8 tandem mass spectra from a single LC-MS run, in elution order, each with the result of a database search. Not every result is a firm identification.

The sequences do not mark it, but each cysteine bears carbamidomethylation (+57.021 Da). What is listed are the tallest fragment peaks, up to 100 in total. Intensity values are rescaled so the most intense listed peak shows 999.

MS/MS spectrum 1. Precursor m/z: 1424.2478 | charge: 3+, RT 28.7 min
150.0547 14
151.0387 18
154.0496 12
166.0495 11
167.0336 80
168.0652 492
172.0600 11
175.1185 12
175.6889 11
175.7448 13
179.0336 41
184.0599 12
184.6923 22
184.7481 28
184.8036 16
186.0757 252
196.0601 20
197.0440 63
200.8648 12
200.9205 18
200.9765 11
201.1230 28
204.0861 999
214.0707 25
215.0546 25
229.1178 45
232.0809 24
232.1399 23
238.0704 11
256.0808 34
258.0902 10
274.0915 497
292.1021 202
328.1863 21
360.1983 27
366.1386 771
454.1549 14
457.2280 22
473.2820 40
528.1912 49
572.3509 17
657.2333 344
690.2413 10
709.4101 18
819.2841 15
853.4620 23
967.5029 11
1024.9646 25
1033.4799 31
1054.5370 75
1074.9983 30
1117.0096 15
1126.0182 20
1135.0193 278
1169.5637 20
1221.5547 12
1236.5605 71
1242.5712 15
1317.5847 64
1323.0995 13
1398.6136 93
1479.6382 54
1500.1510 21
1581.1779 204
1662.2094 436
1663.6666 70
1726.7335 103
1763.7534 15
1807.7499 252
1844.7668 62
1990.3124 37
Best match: DIVEYYNDSNGSHVLQGR, carrying an N-glycan of composition HexNAc4Hex5NeuAc2 (+2204.772 Da) at an undetermined site, 90%
Measured neutral mass: 4269.722 Da
Ions assigned: 204.0861 is HexNAc, 366.1386 is HexHexNAc, 274.0915 is NeuAc-H2O, 168.0652 is HexNAc-2H2O, 657.2333 is HexHexNAcNeuAc, 1135.0193 is Y1 2+, 186.0757 is HexNAc-H2O, 292.1021 is NeuAc, 1398.6136 is Y4 2+, 1054.5370 is y10, 1236.5605 is Y2 2+, 1317.5847 is Y3 2+, 1479.6382 is Y5 2+, 528.1912 is Hex2HexNAc, 229.1178 is b2, 473.2820 is y4, 1033.4799 is Y0 2+, 201.1230 is a2, 360.1983 is y3, 853.4620 is y8, 232.1399 is y2, 457.2280 is b4, 328.1863 is b3, 1169.5637 is y11, 709.4101 is y6, 572.3509 is y5, 175.1185 is y1, 967.5029 is y9

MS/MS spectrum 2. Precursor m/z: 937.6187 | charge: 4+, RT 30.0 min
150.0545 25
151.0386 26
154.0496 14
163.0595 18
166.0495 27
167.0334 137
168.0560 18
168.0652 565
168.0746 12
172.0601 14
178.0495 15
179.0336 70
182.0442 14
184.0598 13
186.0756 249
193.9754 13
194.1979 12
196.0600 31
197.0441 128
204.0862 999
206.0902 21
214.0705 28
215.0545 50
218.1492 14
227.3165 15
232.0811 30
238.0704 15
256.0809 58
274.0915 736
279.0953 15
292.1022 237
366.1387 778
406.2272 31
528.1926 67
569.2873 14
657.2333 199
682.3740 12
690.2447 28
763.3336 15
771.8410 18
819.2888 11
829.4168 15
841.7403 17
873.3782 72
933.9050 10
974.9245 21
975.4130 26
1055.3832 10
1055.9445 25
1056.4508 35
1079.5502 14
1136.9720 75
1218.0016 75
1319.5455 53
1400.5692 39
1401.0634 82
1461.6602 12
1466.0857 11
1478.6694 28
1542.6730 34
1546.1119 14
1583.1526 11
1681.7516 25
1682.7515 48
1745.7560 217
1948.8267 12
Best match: YDFN[Glycan:HexNAc4Hex5NeuAc2]SSM[Oxidation]LYSTAK, 90%
Bond coverage: 6 of 12 | Measured neutral mass: 3746.446 Da | Residues whose order the peaks leave open: Y1-D2, F3-S6, S10-T11, A12-K13
Ions assigned: 204.0862 is HexNAc, 366.1387 is HexHexNAc, 274.0915 is NeuAc-H2O, 168.0652 is HexNAc-2H2O, 186.0756 is HexNAc-H2O, 292.1022 is NeuAc, 1745.7560 is Y1, 657.2333 is HexHexNAcNeuAc, 1136.9720 is Y4 2+, 1218.0016 is Y5 2+, 873.3782 is Y1 2+, 528.1926 is Hex2HexNAc, 1056.4508 is Y3 2+ M+1, 1542.6730 is Y0, 406.2272 is y4, 1055.9445 is Y3 2+, 974.9245 is Y2 2+, 771.8410 is Y0 2+, 829.4168 is y7, 279.0953 is b2, 569.2873 is y5, 218.1492 is y2, 1948.8267 is Y2, 682.3740 is y6

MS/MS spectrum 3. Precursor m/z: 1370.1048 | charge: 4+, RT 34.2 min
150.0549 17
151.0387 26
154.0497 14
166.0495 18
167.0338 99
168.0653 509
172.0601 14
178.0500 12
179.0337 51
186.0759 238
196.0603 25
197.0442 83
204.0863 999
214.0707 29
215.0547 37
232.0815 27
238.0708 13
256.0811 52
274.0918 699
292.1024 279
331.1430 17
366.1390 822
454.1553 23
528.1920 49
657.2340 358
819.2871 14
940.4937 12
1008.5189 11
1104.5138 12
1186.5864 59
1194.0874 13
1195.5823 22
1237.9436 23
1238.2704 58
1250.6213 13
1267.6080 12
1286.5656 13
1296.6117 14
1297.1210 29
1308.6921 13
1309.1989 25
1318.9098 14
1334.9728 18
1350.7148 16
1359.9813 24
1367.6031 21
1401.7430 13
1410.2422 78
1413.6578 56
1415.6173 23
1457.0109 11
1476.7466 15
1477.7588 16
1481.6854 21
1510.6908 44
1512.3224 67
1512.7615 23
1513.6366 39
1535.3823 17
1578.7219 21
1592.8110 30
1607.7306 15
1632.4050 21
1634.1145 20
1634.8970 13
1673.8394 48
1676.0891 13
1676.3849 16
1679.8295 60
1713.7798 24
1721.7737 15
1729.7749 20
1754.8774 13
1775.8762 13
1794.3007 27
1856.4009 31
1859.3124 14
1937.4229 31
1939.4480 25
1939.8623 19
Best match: not identified
Measured neutral mass: 5476.390 Da

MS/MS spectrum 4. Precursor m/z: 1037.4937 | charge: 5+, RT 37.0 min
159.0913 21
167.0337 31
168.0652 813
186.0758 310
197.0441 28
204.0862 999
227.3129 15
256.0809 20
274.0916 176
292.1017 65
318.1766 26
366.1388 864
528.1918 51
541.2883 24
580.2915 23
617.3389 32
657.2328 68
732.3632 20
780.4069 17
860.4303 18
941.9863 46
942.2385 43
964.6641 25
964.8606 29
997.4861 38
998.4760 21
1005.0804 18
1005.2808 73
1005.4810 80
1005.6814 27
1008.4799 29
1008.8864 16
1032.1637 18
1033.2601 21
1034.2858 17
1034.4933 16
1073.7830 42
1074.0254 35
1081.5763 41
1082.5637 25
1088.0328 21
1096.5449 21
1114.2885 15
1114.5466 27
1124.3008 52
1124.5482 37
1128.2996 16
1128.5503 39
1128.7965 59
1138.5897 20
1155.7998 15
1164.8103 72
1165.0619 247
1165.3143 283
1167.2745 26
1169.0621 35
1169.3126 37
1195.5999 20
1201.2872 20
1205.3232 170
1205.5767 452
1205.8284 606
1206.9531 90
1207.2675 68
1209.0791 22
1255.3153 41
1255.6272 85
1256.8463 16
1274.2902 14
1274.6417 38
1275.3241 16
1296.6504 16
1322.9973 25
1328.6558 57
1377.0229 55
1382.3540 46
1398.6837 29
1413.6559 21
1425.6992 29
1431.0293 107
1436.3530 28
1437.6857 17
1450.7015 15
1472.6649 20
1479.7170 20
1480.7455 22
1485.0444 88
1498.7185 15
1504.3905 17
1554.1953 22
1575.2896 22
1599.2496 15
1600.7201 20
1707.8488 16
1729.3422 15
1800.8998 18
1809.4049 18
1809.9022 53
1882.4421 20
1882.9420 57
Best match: TKPREEQFNSTFRVVSVLTVVHQDWLNGK with an N-glycan of about 1769 Da, composition not settled, 90%
Measured neutral mass: 5182.432 Da
Ions assigned: 204.0862 is HexNAc, 366.1388 is HexHexNAc, 168.0652 is HexNAc-2H2O, 186.0758 is HexNAc-H2O, 1882.9420 is Y1+Fuc 2+ M+1, 1809.9022 is Y1 2+ M+1, 528.1918 is Hex2HexNAc, 1382.3540 is Y4 3+, 1255.3153 is Y1+Fuc 3+, 997.4861 is y8, 617.3389 is y5, 1436.3530 is Y5 3+, 318.1766 is y3, 1322.9973 is Y2+Fuc 3+, 1096.5449 is y9, 159.0913 is immonium W, 1195.5999 is y10, 1882.4421 is Y1+Fuc 2+, 732.3632 is y6, 1809.4049 is Y1 2+, 860.4303 is y7, 1296.6504 is y11

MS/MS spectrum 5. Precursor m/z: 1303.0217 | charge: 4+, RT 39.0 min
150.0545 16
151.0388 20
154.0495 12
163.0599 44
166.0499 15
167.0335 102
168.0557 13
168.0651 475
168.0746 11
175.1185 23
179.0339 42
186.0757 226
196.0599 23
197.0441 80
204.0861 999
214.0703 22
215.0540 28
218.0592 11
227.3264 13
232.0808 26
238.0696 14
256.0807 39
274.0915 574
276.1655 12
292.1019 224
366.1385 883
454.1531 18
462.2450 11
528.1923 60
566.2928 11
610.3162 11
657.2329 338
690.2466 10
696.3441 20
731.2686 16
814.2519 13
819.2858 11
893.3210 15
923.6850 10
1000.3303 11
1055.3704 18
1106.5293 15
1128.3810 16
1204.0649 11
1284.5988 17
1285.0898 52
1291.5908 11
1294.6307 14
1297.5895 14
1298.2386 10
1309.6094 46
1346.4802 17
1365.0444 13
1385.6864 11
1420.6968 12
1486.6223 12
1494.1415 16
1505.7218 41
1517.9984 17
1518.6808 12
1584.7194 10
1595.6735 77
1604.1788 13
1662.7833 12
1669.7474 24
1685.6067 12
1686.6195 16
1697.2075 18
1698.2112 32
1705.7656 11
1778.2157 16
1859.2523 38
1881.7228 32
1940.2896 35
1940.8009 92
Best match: GCSCFSDWQGPGCSVPVPANQSFWTR with an N-glycan of about 2222 Da, composition not settled, 90%
Measured neutral mass: 5208.058 Da
Ions assigned: 204.0861 is HexNAc, 366.1385 is HexHexNAc, 274.0915 is NeuAc-H2O, 168.0651 is HexNAc-2H2O, 657.2329 is HexHexNAcNeuAc, 186.0757 is HexNAc-H2O, 292.1019 is NeuAc, 1940.8009 is Y5 2+ M+1, 1595.6735 is Y1 2+, 528.1923 is Hex2HexNAc, 1859.2523 is Y4 2+, 1940.2896 is Y5 2+, 1881.7228 is b17, 175.1185 is y1, 696.3441 is y5, 1697.2075 is Y2 2+, 1686.6195 is b15 M+1, 1778.2157 is Y3 2+, 1494.1415 is Y0 2+, 1128.3810 is b9, 1106.5293 is y9, 814.2519 is b7, 276.1655 is y2, 1685.6067 is b15, 218.0592 is b2, 1000.3303 is b8, 462.2450 is y3

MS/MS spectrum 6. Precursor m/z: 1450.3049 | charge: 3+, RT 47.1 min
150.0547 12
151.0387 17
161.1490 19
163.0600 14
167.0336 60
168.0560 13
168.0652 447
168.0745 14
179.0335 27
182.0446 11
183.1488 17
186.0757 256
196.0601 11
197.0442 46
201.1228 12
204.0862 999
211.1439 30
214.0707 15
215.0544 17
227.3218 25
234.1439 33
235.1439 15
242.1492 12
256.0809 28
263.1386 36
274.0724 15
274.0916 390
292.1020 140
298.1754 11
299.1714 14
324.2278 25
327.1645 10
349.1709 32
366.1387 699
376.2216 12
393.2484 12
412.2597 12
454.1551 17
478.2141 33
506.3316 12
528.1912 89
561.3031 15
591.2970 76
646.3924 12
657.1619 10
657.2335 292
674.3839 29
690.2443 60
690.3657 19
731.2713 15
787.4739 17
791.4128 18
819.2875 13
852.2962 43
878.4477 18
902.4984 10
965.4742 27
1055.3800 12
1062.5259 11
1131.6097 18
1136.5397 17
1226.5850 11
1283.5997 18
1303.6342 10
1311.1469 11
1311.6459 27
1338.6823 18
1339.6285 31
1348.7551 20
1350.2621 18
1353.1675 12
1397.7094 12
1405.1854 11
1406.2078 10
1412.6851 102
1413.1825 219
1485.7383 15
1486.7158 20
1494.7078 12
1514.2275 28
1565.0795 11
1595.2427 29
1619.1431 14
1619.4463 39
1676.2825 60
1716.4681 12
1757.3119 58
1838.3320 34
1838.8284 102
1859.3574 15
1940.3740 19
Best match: VYLQGLIDCYLFGNSSTVLEDSK, glycosylated (about 1728 Da of glycan, composition uncertain), 90%
Measured neutral mass: 4347.893 Da
Ions assigned: 204.0862 is HexNAc, 366.1387 is HexHexNAc, 168.0652 is HexNAc-2H2O, 186.0757 is HexNAc-H2O, 1413.1825 is Y1 2+ M+1, 1412.6851 is Y1 2+, 528.1912 is Hex2HexNAc, 591.2970 is y5, 1676.2825 is Y4 2+, 1757.3119 is Y5 2+, 263.1386 is b2, 234.1439 is y2, 478.2141 is y4, 349.1709 is y3, 674.3839 is b6, 1595.2427 is Y3 2+, 1514.2275 is Y2 2+, 965.4742 is y9, 1311.6459 is Y0 2+ M+1, 690.3657 is y6, 1338.6823 is b11, 791.4128 is y7, 1283.5997 is y12, 878.4477 is y8, 1136.5397 is y11, 787.4739 is b7, 1485.7383 is b12, 235.1439 is a2, 561.3031 is b5, 299.1714 is internal-LQG, 242.1492 is internal-LQ, 646.3924 is a6, 201.1228 is internal-TV, 376.2216 is b3, 1311.1469 is Y0 2+, 1062.5259 is b9, 902.4984 is b8

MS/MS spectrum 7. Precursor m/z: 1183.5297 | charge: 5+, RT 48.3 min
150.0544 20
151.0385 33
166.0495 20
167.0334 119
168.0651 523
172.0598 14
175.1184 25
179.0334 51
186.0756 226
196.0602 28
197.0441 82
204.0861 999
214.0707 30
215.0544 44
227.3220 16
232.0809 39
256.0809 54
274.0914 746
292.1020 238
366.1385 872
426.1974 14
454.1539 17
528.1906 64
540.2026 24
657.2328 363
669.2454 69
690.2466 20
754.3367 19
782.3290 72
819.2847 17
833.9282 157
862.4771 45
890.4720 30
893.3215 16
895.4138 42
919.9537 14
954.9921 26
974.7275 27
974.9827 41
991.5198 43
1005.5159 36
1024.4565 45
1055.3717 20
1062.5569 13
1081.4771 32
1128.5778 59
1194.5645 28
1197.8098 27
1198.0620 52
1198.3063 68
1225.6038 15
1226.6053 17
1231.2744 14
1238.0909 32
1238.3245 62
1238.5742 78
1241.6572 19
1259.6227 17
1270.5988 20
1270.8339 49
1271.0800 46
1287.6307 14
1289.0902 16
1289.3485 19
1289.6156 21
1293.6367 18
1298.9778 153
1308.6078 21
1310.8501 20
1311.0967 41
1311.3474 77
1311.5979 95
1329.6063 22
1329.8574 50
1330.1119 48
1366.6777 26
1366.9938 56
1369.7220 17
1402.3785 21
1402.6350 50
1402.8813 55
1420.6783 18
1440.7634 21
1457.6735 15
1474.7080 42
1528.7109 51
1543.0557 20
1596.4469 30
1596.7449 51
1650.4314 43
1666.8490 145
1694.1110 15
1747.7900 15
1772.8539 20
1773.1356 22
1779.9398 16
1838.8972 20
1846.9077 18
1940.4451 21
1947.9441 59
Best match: ADTHDEILEGLNFNLTEIPEAQIHEGFQELLR plus an N-glycan near 2222 Da; its composition is open, 90%
Measured neutral mass: 5912.612 Da
Ions assigned: 204.0861 is HexNAc, 366.1385 is HexHexNAc, 274.0914 is NeuAc-H2O, 168.0651 is HexNAc-2H2O, 657.2328 is HexHexNAcNeuAc, 292.1020 is NeuAc, 186.0756 is HexNAc-H2O, 833.9282 is y14 2+, 1298.9778 is Y1 3+, 1666.8490 is y14, 782.3290 is b7, 669.2454 is b6, 528.1906 is Hex2HexNAc, 1947.9441 is Y1 2+, 1128.5778 is y9, 1528.7109 is Y5 3+, 862.4771 is y7, 1024.4565 is b9, 991.5198 is y8, 895.4138 is b8, 1474.7080 is Y4 3+, 1005.5159 is y17 2+, 1081.4771 is b10, 890.4720 is y15 2+, 1194.5645 is b11, 954.9921 is y16 2+, 175.1184 is y1, 540.2026 is b5, 1440.7634 is y12, 1308.6078 is b12, 1241.6572 is y10, 754.3367 is a7, 1420.6783 is Y3 3+, 1369.7220 is y11, 1779.9398 is y15, 1231.2744 is Y0 3+, 426.1974 is internal-PEAQ

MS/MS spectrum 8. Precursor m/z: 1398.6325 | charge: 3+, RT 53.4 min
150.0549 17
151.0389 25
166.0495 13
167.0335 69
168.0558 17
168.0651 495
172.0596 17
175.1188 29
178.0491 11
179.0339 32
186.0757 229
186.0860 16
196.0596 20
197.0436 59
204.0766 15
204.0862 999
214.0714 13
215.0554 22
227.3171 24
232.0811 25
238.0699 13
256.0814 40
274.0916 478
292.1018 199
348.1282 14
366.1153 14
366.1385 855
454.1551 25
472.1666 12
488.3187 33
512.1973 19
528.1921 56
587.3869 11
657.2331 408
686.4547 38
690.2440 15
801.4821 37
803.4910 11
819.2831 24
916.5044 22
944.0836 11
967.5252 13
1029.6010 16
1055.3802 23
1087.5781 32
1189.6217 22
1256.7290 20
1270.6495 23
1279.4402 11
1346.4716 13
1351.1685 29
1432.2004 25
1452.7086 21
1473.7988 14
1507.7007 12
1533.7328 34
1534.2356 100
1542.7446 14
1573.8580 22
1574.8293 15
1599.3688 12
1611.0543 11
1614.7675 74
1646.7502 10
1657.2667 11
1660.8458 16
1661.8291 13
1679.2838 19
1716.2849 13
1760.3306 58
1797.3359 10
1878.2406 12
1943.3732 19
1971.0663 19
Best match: AVN[Glycan:HexNAc4Hex6Fuc1NeuAc1]ITSENLIDDVVSLIR at M+1, 90%
Bond coverage: 8 of 17 | Measured neutral mass: 4192.876 Da (M+1 peak) | Residues whose order the peaks leave open: A1-E7, N8-L9, S15-I17
Ions assigned: 204.0862 is HexNAc, 366.1385 is HexHexNAc, 168.0651 is HexNAc-2H2O, 274.0916 is NeuAc-H2O, 657.2331 is HexHexNAcNeuAc, 186.0757 is HexNAc-H2O, 292.1018 is NeuAc, 528.1921 is Hex2HexNAc, 686.4547 is y6, 801.4821 is y7, 488.3187 is y4, 1087.5781 is Y1 2+, 175.1188 is y1, 1351.1685 is Y4 2+, 1432.2004 is Y5 2+, 916.5044 is y8, 1256.7290 is y11, 1971.0663 is Y0, 512.1973 is HexHexNAcFuc, 1029.6010 is y9, 587.3869 is y5

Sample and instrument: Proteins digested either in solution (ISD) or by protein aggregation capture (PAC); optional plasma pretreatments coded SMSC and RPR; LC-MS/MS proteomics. Enzyme: trypsin. The experiment used HCD for fragmentation.